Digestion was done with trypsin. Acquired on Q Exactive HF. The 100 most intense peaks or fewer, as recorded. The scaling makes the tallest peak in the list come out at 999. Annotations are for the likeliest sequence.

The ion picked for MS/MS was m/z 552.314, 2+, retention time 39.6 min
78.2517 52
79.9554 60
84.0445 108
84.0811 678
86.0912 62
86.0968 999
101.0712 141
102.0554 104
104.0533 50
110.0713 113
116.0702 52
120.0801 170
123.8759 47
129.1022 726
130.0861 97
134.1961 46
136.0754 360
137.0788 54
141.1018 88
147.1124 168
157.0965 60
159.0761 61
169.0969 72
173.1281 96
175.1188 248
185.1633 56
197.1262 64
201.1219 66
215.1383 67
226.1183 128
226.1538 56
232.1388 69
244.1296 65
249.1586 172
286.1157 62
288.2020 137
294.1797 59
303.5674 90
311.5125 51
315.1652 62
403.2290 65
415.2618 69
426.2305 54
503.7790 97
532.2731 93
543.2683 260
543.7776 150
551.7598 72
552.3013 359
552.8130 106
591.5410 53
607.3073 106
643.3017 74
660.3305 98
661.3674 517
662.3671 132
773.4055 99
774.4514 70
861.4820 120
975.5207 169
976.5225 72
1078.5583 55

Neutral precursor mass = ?
Neutral mass: 1102.613 Da; formula: (m/z − 1.00728) × 2.

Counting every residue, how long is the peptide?
9 residues.

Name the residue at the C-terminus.
That is arginine (R).

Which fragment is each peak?
y1: 175.1188
y2: 288.2020
y5: 661.3674
y6: 774.4514
y7: 861.4820
y8: 975.5207
b2-NH3: 226.1183
b4-NH3: 426.2305
NSI internal: 315.1652
immonium E-H2O: 84.0445
immonium K-NH3: 84.0811
immonium L/I: 86.0968
immonium E: 102.0554
immonium F: 120.0801
y5 13C: 662.3671
y8 13C: 976.5225

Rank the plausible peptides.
{"KNSIPFELR": "secure"}